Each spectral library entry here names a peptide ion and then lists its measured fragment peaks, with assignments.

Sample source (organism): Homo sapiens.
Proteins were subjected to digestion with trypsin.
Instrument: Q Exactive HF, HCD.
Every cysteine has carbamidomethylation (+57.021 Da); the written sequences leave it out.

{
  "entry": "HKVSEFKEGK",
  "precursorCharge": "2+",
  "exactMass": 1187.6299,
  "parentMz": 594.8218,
  "mz": [84.045, 84.081, 86.097, 102.056, 110.072, 129.102, 130.087, 136.076, 138.067, 147.113, 175.119, 204.134, 240.135, 248.151, 258.144, 266.161, 272.173, 276.154, 293.114, 315.167, 319.160, 320.162, 333.177, 347.221, 355.071, 356.073, 357.069, 365.231, 410.277, 420.196, 439.220, 500.284, 516.273, 526.297, 529.311, 530.315, 530.774, 531.282, 537.282, 545.254, 546.282, 559.280, 562.772, 563.281, 564.295, 571.792, 572.803, 575.269, 576.292, 577.278, 584.276, 585.318, 585.803, 586.822, 608.338, 650.253, 720.359, 736.434, 824.415, 856.463, 905.474, 923.482, 932.461, 1051.575],
  "int": [593, 3113, 677, 502, 6451, 9999, 741, 1066, 523, 2231, 2649, 2758, 610, 1256, 826, 2418, 701, 1035, 675, 950, 654, 1023, 1187, 633, 704, 768, 417, 644, 916, 482, 1600, 1000, 2692, 906, 487, 2878, 437, 2640, 556, 449, 471, 761, 730, 736, 515, 3582, 2338, 779, 1966, 5485, 2172, 1004, 3810, 1045, 591, 1411, 630, 643, 1679, 420, 575, 4446, 449, 1075],
  "annotation": ["imm(E-18)", "imm(K-17)", "", "imm(E)", "imm(H)", "y_1-18", "y_1-17", "", "", "y_1", "", "y_2", "", "b_2-18", "", "b_2", "", "", "", "y_3-18", "", "", "y_3", "b_3-18", "", "", "", "b_3", "", "", "", "", "", "y_9^2", "", "", "", "", "", "", "", "", "", "", "", "", "", "", "", "", "", "", "", "", "y_5", "", "y_6-17", "", "y_7", "b_7", "y_8-18", "y_8", "", "y_9"]
}
Probability: 0.99

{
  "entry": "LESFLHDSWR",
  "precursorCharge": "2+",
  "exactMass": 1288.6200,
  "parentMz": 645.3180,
  "mz": [101.071, 102.055, 110.072, 120.081, 129.102, 130.087, 133.043, 136.076, 143.117, 147.113, 159.092, 159.114, 169.097, 171.113, 175.119, 177.102, 187.145, 196.145, 197.128, 207.114, 215.139, 232.075, 240.135, 243.133, 244.166, 303.215, 303.395, 311.171, 330.167, 331.146, 331.199, 338.147, 345.160, 350.661, 375.236, 402.178, 444.282, 448.231, 489.294, 524.255, 544.259, 563.254, 575.315, 579.769, 588.775, 589.280, 595.734, 596.225, 604.740, 612.835, 627.311, 628.402, 700.316, 703.375, 755.319, 774.412, 813.399, 887.499, 956.501, 958.523, 960.477, 1047.502, 1068.589, 1118.563],
  "int": [1760, 1755, 5669, 5968, 5416, 1294, 3609, 4084, 1972, 2371, 1028, 1144, 1659, 1044, 5855, 885, 1033, 925, 1052, 1162, 5037, 2038, 976, 3351, 937, 963, 872, 2721, 1483, 2201, 4935, 1781, 1209, 2121, 969, 2237, 1133, 2568, 1371, 2723, 921, 2729, 1993, 1047, 1097, 1098, 2099, 1796, 4538, 901, 2065, 1179, 6218, 2886, 1245, 9999, 3722, 5329, 967, 3561, 1520, 4943, 1308, 1272],
  "annotation": ["", "imm(E)", "imm(H)", "imm(F)", "", "", "", "", "", "", "imm(W)", "", "", "", "y_1", "", "", "", "", "", "a_2", "", "", "b_2", "", "", "", "", "b_3", "", "", "", "", "y_5^2", "", "", "", "y_3", "", "y_8^2", "", "y_4", "", "y_9-18^2", "y_9^2", "y_9^2 M+1", "", "", "", "", "", "", "y_5", "", "", "", "y_6", "", "", "", "y_7", "y_8", "", ""]
}
Probability: 0.99

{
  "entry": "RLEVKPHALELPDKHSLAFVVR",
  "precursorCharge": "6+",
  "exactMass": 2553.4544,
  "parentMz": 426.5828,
  "mz": [185.165, 191.118, 197.128, 201.123, 212.103, 213.087, 213.159, 214.159, 215.139, 217.096, 219.149, 223.155, 231.123, 235.118, 251.151, 257.160, 274.188, 304.163, 341.223, 359.707, 368.712, 373.256, 391.896, 396.177, 396.674, 399.234, 409.226, 417.189, 417.711, 430.759, 451.230, 466.280, 467.273, 484.785, 485.034, 498.301, 508.820, 520.326, 522.820, 573.340, 582.665, 587.341, 588.667, 591.366, 600.388, 601.388, 608.339, 609.308, 611.672, 612.362, 617.682, 626.392, 629.886, 641.345, 643.882, 650.362, 673.050, 679.056, 679.390, 681.427, 713.474, 714.470, 749.396, 749.921],
  "int": [1141, 756, 1188, 683, 798, 748, 877, 662, 1275, 760, 858, 1265, 720, 792, 1373, 1242, 9999, 665, 1250, 728, 1152, 8483, 1157, 5123, 1929, 1686, 780, 1592, 994, 3153, 3826, 1930, 662, 1129, 952, 708, 657, 3915, 1759, 1109, 2555, 7639, 764, 1992, 1581, 2842, 816, 675, 830, 775, 2349, 1468, 881, 1187, 4618, 715, 692, 1251, 1703, 705, 913, 2500, 1437, 1730],
  "annotation": ["", "b_3-18^2", "", "int. SL", "", "int. PD", "", "", "", "", "", "", "", "int. PH", "", "y_2-17", "y_2", "", "", "", "", "y_3", "b_10^3", "", "", "b_3", "", "", "", "b_7^2", "int. HALE", "b_8^2", "", "", "", "b_4", "", "y_4", "b_9^2", "", "", "b_10^2", "b_15^3", "y_5", "", "", "", "", "", "", "b_16^3", "b_5", "", "", "b_11^2", "", "", "b_18^3", "b_18^3 M+1", "", "", "", "", "b_13^2"]
}
Probability: 0.99

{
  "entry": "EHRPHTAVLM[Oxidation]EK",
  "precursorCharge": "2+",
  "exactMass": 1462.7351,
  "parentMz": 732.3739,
  "mz": [110.072, 129.102, 130.086, 143.118, 147.113, 158.092, 175.119, 239.112, 258.145, 262.138, 267.107, 276.157, 359.193, 387.162, 400.162, 406.196, 415.203, 423.202, 450.739, 464.743, 465.239, 472.280, 488.206, 505.237, 521.284, 529.203, 536.278, 562.798, 563.297, 576.356, 594.803, 601.251, 627.319, 632.872, 635.855, 636.841, 657.367, 658.375, 659.331, 667.855, 668.349, 669.319, 679.832, 689.321, 691.373, 699.294, 700.376, 710.868, 714.333, 715.317, 716.321, 723.380, 723.879, 724.365, 761.328, 829.396, 848.359, 900.466, 928.477, 935.399, 977.526, 1013.570, 1041.552, 1064.422],
  "int": [1227, 1620, 450, 968, 1055, 340, 4531, 345, 713, 376, 466, 674, 789, 519, 537, 410, 405, 1324, 333, 764, 374, 503, 445, 9999, 930, 393, 699, 393, 419, 625, 659, 944, 380, 368, 937, 384, 502, 614, 431, 1459, 1499, 312, 333, 393, 1474, 323, 6242, 393, 643, 1355, 1670, 1508, 1912, 871, 996, 383, 315, 436, 874, 660, 391, 469, 1484, 434],
  "annotation": ["imm(H)", "y_1-18", "y_1-17", "", "y_1", "", "", "a_2", "y_2-18", "", "b_2", "y_2", "y_3-64", "", "", "b_7-18^2", "b_7^2", "b_3", "", "b_8^2", "", "y_4-64", "", "", "b_9^2", "", "y_4", "", "", "", "b_10^2", "", "", "", "y_11-64^2", "", "", "", "b_11^2", "y_11^2", "", "", "", "", "", "", "precursor-64^2", "", "", "", "", "precursor-18^2", "precursor-18^2 M+1", "", "", "b_7", "", "", "b_8", "", "", "a_9", "b_9", ""]
}
Probability: 0.99

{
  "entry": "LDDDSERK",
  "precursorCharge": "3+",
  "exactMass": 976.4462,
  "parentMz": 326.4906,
  "mz": [70.029, 70.066, 72.081, 74.061, 84.045, 84.081, 86.097, 88.040, 98.984, 102.055, 110.072, 112.087, 115.086, 129.102, 130.087, 136.076, 147.113, 166.061, 174.992, 175.119, 183.113, 185.056, 195.087, 197.103, 203.066, 208.071, 225.098, 226.155, 230.062, 231.061, 243.163, 244.165, 260.148, 269.166, 271.157, 272.171, 283.164, 283.890, 293.688, 300.156, 303.214, 309.157, 317.664, 318.159, 320.185, 343.998, 344.976, 346.088, 366.170, 371.239, 375.175, 391.194, 411.238, 423.681, 428.262, 432.258, 432.688, 503.327, 506.219, 513.317, 519.290, 634.313, 736.270, 749.340],
  "int": [375, 2413, 707, 1064, 804, 4482, 9999, 1726, 605, 572, 1350, 319, 283, 4160, 629, 1006, 989, 305, 372, 1617, 387, 1647, 331, 604, 1444, 530, 2029, 332, 510, 1456, 578, 678, 779, 365, 316, 342, 1139, 3144, 708, 667, 929, 561, 1766, 829, 460, 332, 825, 376, 315, 288, 1623, 492, 365, 475, 3247, 560, 2998, 290, 397, 383, 1798, 1860, 284, 345],
  "annotation": ["", "", "", "y_1^2", "imm(E-18)", "imm(K-17)", "imm(L/I)", "imm(D)", "", "imm(E)", "", "imm(R-17)", "", "y_1-18", "y_1-17", "", "y_1", "", "", "", "", "", "", "", "", "", "", "", "", "", "", "", "y_4^2", "", "", "", "", "", "", "", "y_2", "", "y_5^2", "", "", "", "", "int. DDD", "y_6-18^2", "", "y_6^2", "", "", "y_7-18^2", "", "y_3", "y_7^2", "", "", "", "y_4", "y_5", "", "y_6"]
}
Probability: 0.99